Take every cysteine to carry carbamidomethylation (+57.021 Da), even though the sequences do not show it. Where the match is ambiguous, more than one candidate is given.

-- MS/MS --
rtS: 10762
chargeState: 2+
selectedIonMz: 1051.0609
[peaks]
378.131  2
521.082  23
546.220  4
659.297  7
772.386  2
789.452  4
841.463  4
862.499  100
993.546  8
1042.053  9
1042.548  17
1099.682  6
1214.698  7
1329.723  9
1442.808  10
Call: DFDPALLDDKLLREEALK
Probability: 0.90
Elemental formula: C94H153N23O31; Calculated mass: 2100.1103 Da; Mass error: -1.4 ppm; From protein: Periplasmic chaperone PpiD (PP_2304, Q88KI6); Residues: 74-91; Taxon: Pseudomonas putida
Matched peaks: [(862.499, "y15++"), (1042.548, "precursor-NH3++"), (1442.808, "y12"), (1042.053, "precursor-H2O++"), (1329.723, "y11"), (993.546, "y17++"), (659.297, "b6"), (1214.698, "y10"), (1099.682, "y9"), (546.220, "b5"), (841.463, "y7-NH3"), (378.131, "b3"), (772.386, "b7")]

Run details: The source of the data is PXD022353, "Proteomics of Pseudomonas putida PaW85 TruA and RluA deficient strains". Sample from Pseudomonas putida KT2440. The sample: strain: PaW85 (KT2440 isogenic); material: whole cells; genotype: wild type; medium: M9 glucose + casamino acids; time: mid-log phase. Enzyme used for proteolysis: trypsin. Spectra were acquired on LTQ Orbitrap XL.